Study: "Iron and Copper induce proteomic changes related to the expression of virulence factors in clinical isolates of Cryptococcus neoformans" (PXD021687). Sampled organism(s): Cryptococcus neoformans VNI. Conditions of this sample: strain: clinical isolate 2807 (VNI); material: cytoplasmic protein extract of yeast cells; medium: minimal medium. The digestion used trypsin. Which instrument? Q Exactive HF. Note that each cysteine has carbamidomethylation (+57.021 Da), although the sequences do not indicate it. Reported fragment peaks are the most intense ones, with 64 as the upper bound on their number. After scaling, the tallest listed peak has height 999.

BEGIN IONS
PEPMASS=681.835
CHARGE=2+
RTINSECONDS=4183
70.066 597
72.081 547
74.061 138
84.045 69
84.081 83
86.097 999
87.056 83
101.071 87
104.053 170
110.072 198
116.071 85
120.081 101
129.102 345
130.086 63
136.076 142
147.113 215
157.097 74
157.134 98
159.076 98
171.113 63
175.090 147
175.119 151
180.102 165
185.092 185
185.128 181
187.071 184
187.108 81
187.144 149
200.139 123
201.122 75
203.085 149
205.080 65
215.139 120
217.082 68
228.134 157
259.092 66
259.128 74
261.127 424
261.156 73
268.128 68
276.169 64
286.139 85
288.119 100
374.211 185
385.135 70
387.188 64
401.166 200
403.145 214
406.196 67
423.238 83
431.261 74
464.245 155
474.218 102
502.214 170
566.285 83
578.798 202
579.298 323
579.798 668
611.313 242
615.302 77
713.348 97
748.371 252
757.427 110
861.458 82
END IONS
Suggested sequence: DATDVLHFSTTR (99%)
Elemental formula: C58H91N17O21 | Theoretical neutral mass: 1361.6575 Da | Matched intensity: 44% | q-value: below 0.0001 | Protein: alpha-1,3-glucan synthase (CNAG_03120, J9VXA5) | Position in protein: 46-57 | Organism: Cryptococcus neoformans | Neutral mass: 1361.655 Da
Interpreted peaks:
72.081: immonium V
74.061: immonium T
86.097: immonium L/I
110.072: immonium H
120.081: immonium F
159.076: a_2
175.119: y_1
187.071: b_2
217.082: TD internal
276.169: y_2
288.119: b_3
385.135: b_4-H2O
387.188: ATDV internal
403.145: b_4
464.245: y_4
474.218: a_5
502.214: b_5
579.798: y_10-H2O²⁺
611.313: y_5
615.302: b_6
748.371: y_6
861.458: y_7